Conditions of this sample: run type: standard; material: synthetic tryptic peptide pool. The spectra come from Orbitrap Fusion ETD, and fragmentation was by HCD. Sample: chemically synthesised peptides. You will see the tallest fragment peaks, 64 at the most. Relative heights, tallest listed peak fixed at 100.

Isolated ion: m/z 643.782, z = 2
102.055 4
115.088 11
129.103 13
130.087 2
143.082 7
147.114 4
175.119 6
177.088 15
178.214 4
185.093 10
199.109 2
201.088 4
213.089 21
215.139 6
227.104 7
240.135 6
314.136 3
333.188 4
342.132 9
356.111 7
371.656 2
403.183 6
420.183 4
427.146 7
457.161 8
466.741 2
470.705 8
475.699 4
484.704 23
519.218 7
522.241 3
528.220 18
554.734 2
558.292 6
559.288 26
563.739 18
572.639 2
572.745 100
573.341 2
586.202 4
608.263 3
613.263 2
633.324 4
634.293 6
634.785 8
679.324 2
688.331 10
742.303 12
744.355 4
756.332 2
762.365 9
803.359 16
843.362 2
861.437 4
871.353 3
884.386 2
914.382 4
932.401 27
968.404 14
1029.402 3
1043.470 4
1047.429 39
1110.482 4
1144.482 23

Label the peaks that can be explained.
m/z 102.055: immonium E
m/z 115.088: a2+
m/z 143.082: b2+
m/z 177.088: y2+
m/z 185.093: internal PD-CO
m/z 199.109: internal EP-CO
m/z 213.089: internal PD
m/z 227.104: internal EP
m/z 240.135: b3+
m/z 314.136: internal PES
m/z 342.132: internal PDE
m/z 403.183: y4+
m/z 457.161: internal PDED
m/z 563.739: y10-H2O++
m/z 572.745: y10++
m/z 608.263: y11++
m/z 613.263: internal PDEDR
m/z 688.331: y6+
m/z 742.303: internal PDEDRE
m/z 803.359: y7+
m/z 884.386: b8+
m/z 914.382: y8-H2O+
m/z 932.401: y8+
m/z 1047.429: y9+
m/z 1110.482: b10+
m/z 1144.482: y10+

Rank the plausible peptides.
1) AAPDEDREPESA, 99%

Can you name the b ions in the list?
b2, b3, b8 and b10.

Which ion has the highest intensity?
mz=572.745; ion=y10++; description=the last 10 residues (PDEDREPESA), charge 2+